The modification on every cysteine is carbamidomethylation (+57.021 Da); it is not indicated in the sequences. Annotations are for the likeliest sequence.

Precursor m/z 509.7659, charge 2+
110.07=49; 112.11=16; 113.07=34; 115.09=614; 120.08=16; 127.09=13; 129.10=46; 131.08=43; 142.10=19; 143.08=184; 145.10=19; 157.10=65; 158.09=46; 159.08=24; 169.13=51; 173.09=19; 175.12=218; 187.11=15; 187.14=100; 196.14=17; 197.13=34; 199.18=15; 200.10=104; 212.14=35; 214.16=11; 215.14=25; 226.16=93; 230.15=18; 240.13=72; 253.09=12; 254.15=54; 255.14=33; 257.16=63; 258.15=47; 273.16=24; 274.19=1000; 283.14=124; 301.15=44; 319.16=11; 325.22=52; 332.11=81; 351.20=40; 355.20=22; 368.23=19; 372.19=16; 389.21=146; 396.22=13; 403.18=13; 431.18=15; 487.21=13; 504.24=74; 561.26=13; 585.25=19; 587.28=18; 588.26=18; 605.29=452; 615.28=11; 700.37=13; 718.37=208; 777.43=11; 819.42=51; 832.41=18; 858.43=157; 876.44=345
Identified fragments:
y1 +R 175.12
y2 +V 274.19
y3 +D 389.21
y4 +D 504.24
y5 +T 605.29
y6 +I 718.37
y7 +T 819.42
y8 +G 876.44
b1 +[Carbamyl]-V 143.08
b2 +G 200.10
b3 +T 301.15
y1-NH3 158.09
y2-NH3 257.16
y3-NH3 372.19
y4-NH3 487.21
y5-H2O 587.28
y5-NH3 588.26
y6-H2O 700.37
y8-H2O 858.43
b3-H2O 283.14
b4-H2O 396.22
a1 115.09
a3 273.16
internal-GT-CO 131.08
internal-GT 159.08
internal-TI-CO 187.14
internal-TI-H2O 197.13
internal-TI 215.14
internal-TDD 332.11
internal-TDDV 431.18
Plausible peptides:
1. [Carbamyl]-VGTITDDVR (confidence 99%)
Calculated mass: 1017.5091 Da
From protein: Large ribosomal subunit protein eL18 (RPL18, Q07020)
Residues: 83-91
Organism: Homo sapiens
Observed mass: 1017.517 Da

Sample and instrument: The sample material stems from Homo sapiens. Precursors were fragmented using HCD.